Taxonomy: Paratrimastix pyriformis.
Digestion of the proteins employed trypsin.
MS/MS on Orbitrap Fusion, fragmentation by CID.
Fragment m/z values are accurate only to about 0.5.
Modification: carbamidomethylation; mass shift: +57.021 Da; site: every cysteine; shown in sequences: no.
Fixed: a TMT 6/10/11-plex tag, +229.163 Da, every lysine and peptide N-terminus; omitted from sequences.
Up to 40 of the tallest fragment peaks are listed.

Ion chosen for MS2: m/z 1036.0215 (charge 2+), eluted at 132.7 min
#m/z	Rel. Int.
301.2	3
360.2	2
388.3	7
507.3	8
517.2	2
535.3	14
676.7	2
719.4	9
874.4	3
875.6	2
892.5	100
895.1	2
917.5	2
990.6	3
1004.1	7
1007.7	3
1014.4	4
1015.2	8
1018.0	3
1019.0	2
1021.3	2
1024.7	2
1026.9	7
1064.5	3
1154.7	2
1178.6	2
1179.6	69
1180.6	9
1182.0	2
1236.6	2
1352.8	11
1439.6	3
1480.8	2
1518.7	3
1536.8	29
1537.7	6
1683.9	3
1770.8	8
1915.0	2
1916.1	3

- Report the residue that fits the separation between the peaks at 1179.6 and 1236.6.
  The gap equals 57.0 and corresponds to glycine (G), which has a residue mass of 57.0.

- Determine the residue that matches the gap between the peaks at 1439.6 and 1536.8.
  With a residue mass of 97.1, proline (P) matches the gap of 97.2.

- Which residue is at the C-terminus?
  R, that is, arginine.

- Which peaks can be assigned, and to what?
  y8 (892.5); y9 +D (1007.7); y12 +PTF (1352.8); y13 +S (1439.6); y14 +P (1536.8); y15 +F (1683.9); y16 +S (1770.8); b1 +A (301.2); b2 +S (388.3); b3 +F (535.3); b5 +PS (719.4); b7 +PT (917.5); b8 +F (1064.5); b9 +D (1179.6); b10 +G (1236.6); b12 +PF (1480.8); y8-H2O (874.4); y9-NH3 (990.6); y14-H2O (1518.7); b3-H2O (517.2); a2 (360.2); a3 (507.3); b9 isotope (1180.6); y14 isotope (1537.7)

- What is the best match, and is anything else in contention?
  ASFPSPTFDGPFSELSR
Certainty: firm, 99%

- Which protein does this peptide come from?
  Glucosamine-6-phosphate deaminase 1 (PAPYR_3177, A0ABQ8USP2), residues 771 to 787.